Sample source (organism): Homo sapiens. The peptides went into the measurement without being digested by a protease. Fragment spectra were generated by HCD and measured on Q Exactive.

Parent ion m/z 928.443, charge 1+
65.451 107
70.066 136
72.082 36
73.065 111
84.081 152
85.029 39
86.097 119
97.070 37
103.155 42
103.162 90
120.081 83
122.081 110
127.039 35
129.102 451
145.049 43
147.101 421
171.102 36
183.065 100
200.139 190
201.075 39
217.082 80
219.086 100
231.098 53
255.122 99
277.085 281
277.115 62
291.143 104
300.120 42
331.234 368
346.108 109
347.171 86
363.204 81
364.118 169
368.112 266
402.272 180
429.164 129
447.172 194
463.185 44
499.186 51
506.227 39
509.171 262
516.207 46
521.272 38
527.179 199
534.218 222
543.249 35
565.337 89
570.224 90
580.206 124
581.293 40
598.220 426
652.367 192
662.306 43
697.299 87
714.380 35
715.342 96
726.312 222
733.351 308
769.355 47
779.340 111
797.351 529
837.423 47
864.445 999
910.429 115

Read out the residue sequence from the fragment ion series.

The 1+ precursor ion, m/z 928.443, has neutral mass 927.436 Da.

Series: y; read from: C-terminus; start: water plus a proton (19.018):
y ion 331.234: +312.216 = a mass that would fit R + R
y ion 402.272: +71.038 = A
y ion 565.337: +163.065 = Y
y ion 652.367: +87.030 = S
MH+ exceeds the last y ion by 276.08, corresponding to perhaps E + M(+15.99) (order unknown)

Reading from the N-terminal end, the b series starts at a proton (1.007):
b2 277.085: +276.078 = perhaps E + M(+15.99) (order unknown)
b3 364.118: +87.033 = S
b4 527.179: +163.061 = Y
b5 598.220: +71.041 = A
b6 726.312: +128.092 = K
b7 797.351: +71.039 = A
From the last b ion to the whole peptide (MH+, less water): 113.08 = L/I

From these steps alone: [276.078]SYAKAL. Leu and Ile weigh the same, so both are written L.

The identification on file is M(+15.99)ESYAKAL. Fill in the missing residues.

276.078: M(+15.99)E, 276.078 by calculation
The whole peptide comes to 927.437 Da, against 927.436 measured.

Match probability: 99%
Explained peaks: 864.445 is precursor-CH4SO | 797.351 is b7 | 598.220 is b5 | 331.234 is y3 | 733.351 is b7-CH4SO | 277.085 is b2 | 509.171 is b4-H2O | 534.218 is b5-CH4SO | 726.312 is b6 | 527.179 is b4 | 652.367 is y6 | 402.272 is y4 | 364.118 is b3 | 84.081 is K-NH3 immonium | 580.206 is b5-H2O | 86.097 is L/I immonium | 910.429 is precursor-H2O | 779.340 is b7-H2O | 570.224 is a5 | 565.337 is y5 | 363.204 is int(YAK) | 499.186 is a4 | 769.355 is a7 | 463.185 is b4-CH4SO | 300.120 is b3-CH4SO